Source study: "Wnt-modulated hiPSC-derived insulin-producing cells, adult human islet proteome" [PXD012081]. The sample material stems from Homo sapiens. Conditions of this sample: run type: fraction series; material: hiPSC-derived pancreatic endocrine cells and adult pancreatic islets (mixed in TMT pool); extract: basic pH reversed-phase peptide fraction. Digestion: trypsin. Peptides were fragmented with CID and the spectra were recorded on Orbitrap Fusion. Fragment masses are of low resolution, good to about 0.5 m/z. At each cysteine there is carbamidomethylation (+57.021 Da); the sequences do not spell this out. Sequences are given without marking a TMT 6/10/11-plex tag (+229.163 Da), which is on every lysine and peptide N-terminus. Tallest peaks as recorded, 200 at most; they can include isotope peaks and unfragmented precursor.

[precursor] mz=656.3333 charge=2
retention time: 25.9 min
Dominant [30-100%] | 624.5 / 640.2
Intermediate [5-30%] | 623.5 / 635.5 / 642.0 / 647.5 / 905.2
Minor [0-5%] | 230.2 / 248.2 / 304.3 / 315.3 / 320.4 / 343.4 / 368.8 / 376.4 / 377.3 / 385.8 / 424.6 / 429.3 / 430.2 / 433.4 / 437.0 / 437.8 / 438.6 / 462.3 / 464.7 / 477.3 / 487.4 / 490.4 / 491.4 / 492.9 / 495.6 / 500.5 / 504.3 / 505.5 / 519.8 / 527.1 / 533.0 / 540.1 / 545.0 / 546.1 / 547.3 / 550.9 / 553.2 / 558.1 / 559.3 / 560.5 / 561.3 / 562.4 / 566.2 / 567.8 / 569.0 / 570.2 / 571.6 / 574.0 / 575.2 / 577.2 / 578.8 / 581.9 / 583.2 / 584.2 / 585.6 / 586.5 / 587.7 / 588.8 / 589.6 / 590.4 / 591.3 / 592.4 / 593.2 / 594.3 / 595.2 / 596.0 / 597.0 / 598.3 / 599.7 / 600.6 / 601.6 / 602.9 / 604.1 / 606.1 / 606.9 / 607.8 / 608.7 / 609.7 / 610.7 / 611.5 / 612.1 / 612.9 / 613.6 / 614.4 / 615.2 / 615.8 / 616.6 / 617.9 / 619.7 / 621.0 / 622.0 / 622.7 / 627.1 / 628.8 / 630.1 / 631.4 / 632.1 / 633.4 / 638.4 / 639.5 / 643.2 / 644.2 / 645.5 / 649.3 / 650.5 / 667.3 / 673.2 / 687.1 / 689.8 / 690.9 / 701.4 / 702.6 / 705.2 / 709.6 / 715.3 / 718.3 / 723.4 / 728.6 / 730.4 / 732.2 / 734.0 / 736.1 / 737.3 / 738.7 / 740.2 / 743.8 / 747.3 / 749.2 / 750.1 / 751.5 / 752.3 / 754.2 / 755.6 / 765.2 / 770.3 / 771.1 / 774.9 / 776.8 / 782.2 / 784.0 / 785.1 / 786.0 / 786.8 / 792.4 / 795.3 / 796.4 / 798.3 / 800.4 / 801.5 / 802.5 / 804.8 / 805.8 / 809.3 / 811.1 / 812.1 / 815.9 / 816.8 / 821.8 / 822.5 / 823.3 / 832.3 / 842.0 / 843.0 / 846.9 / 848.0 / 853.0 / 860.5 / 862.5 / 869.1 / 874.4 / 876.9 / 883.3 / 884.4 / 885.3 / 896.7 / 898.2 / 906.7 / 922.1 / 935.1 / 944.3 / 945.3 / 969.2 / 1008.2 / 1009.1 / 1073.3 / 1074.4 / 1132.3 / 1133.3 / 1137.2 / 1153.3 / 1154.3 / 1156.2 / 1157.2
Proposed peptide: IFQM(ox)NEER, 0.90
Mods: oxidation on M4
Chemical formula: C53[13C]4H91N14[15N]O18S
Backbone bonds with an ion: 2 of 7
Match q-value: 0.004
Protein match: Melanoma inhibitory activity protein 2 (MIA2, Q96PC5)
Order taken from the database: I1-F2, Q3-E6, E7-R8
Peak identities: y2 +ER at 304.3, y6 at 822.5, parent-18^2 at 647.5, y6 13C at 823.3